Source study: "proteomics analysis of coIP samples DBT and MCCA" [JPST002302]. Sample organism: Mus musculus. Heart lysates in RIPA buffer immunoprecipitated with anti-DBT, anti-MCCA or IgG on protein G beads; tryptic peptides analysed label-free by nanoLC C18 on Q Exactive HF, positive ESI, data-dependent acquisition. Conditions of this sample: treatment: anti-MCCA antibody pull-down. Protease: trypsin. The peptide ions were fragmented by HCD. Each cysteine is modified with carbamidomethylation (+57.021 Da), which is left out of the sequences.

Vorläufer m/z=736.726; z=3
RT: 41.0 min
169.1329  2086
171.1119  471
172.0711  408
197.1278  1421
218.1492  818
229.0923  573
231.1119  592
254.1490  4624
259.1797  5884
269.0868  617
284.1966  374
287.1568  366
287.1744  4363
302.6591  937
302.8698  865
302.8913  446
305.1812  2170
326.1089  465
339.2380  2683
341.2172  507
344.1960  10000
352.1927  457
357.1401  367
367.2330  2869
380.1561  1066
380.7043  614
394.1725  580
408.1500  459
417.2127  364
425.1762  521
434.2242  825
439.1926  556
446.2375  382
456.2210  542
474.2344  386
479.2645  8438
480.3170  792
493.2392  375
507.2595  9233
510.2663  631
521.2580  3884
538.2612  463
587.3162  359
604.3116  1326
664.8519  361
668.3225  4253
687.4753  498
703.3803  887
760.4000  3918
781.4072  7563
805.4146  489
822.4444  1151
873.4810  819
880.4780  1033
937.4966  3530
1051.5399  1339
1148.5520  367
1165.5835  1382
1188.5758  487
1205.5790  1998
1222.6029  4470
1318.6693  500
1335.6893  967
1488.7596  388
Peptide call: (+26)-IFGYPVGIIGNNGVLFSESAK (0.90)
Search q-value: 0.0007
From protein: Methylcrotonoyl-CoA carboxylase beta chain, mitochondrial (Mccc2, Q3ULD5)
Protein's organism: Mus musculus
Observed mass: 2207.156 Da
Assigned peaks: 169.1329: PV-CO internal | 171.1119: GI internal | 172.0711: GN internal | 197.1278: PV internal | 218.1492: y2 | 229.0923: NN internal | 254.1490: PVG internal | 259.1797: a2 | 284.1966: GII internal | 287.1744: b2 | 305.1812: y3 | 341.2172: GIIG internal | 344.1960: b3 | 367.2330: PVGI internal | 417.2127: GYPV internal | 434.2242: y4 | 479.2645: a4 | 480.3170: PVGII internal | 507.2595: b4 | 521.2580: y5 | 604.3116: b5 | 668.3225: y6 | 703.3803: b6 | 760.4000: b7 | 781.4072: y7 | 873.4810: b8 | 880.4780: y8 | 937.4966: y9 | 1051.5399: y10 | 1148.5520: y11-NH3 | 1165.5835: y11 | 1205.5790: y12-NH3 | 1222.6029: y12 | 1318.6693: y13-NH3 | 1335.6893: y13 | 1488.7596: y15-NH3